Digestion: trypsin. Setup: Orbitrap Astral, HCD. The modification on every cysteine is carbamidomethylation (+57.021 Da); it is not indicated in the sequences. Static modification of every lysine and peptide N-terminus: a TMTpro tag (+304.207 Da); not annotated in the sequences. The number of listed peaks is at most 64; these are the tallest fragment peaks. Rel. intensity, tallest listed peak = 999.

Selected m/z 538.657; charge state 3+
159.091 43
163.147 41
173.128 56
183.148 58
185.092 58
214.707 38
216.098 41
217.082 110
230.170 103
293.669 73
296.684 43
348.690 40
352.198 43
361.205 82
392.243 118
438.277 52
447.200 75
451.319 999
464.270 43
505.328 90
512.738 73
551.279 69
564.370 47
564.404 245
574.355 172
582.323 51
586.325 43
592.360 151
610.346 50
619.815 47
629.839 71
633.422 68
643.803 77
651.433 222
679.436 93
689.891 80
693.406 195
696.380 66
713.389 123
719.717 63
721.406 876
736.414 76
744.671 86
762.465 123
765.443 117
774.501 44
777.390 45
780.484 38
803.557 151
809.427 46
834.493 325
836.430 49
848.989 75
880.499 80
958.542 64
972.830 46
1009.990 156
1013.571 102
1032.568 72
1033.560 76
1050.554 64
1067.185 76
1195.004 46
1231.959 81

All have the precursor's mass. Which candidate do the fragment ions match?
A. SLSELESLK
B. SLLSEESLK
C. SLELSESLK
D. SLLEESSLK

A - SLSELESLK.

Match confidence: 99%
Peak identities:
217.08: internal-SE
392.24: b1
438.28: y5-H2O 2+
451.32: y1
505.33: b2
564.37: a3
564.40: y2
574.36: b3-H2O
592.36: b3
633.42: y3-H2O
651.43: y3
693.41: a4
721.41: b4
762.47: y4-H2O
780.48: y4
834.49: b5
1032.57: b7-H2O
1050.55: b7